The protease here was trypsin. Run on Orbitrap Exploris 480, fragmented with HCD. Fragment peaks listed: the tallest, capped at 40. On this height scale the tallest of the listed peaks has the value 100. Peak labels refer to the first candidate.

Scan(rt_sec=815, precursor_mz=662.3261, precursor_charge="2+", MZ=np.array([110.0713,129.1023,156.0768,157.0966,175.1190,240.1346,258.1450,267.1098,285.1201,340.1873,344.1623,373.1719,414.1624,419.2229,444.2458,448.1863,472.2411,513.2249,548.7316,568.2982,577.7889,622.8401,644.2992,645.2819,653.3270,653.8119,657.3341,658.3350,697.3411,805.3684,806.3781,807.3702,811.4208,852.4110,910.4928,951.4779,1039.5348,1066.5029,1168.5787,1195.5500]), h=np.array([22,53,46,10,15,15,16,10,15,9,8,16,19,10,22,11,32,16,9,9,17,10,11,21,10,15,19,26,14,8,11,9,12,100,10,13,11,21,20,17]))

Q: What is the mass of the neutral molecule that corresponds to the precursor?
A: From (m/z − 1.00728) × 2 we get 1322.638 Da.

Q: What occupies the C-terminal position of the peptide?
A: Histidine (H)

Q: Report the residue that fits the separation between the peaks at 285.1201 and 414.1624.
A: A gap of 129.0423 fits glutamate (E), residue mass 129.0426.

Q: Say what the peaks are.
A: 110.0713: Imm-H, 156.0768: y1, 240.1346: b2-H2O, 258.1450: b2, 267.1098: y2-H2O, 285.1201: y2, 340.1873: int(PEI), 373.1719: b3, 414.1624: y3, 444.2458: a4, 472.2411: b4, 568.2982: int(PEIVE), 653.3270: parent-H2O(2+), 653.8119: parent-NH3(2+), 697.3411: int(PEIVEE), 811.4208: b7, 852.4110: y7, 910.4928: b8, 951.4779: y8, 1039.5348: b9, 1066.5029: y9, 1168.5787: b10, 1195.5500: y10

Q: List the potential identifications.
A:
1. KEDVPEIVEEH - 99%

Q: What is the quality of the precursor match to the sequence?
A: The theoretical value, m/z 662.3250, yields a relative error of +1.7 ppm.

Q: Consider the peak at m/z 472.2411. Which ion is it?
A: Peak m/z 472.2411 -> b4: the first 4 residues (KEDV), charge 1+.

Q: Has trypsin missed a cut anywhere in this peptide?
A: The chain stayed uncut after K1, which makes 1.